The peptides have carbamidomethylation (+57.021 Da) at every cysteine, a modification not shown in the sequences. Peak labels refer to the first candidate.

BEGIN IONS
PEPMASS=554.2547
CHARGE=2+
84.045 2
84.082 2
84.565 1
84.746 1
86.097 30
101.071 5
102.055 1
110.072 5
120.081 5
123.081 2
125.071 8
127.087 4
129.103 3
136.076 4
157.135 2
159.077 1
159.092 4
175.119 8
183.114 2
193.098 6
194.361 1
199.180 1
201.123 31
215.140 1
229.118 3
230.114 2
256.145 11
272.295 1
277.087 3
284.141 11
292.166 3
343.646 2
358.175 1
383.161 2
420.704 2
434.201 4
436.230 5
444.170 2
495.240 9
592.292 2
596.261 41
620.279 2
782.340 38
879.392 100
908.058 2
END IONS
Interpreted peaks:
175.119 → y(1)
436.230 → y(3)
596.261 → y(4)
782.340 → y(5)
879.392 → y(6)
229.118 → b(2)
383.161 → y(5)-NH3^2
201.123 → a(2)
256.145 → int. PW-CO
284.141 → int. PW
444.170 → int. PWC
86.097 → immonium L/I
120.081 → immonium F
159.092 → immonium W
Best match: DLPWCFNR - 99%
Molecular formula: C50H70N14O13S
Theoretical neutral mass: 1106.4967 Da
Error: -1.7 ppm
Intensity explained: 77%
Bond coverage: 5 of 7
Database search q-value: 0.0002
Organism: Pseudomonas aeruginosa
Observed mass: 1106.495 Da

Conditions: The sample analysed here came from Pseudomonas aeruginosa BWHPSA046. Peptides were generated by digestion with trypsin. Measured on Q Exactive Plus. Multiply charged fragments may be listed at their singly charged m/z, since the data were charge-deconvoluted.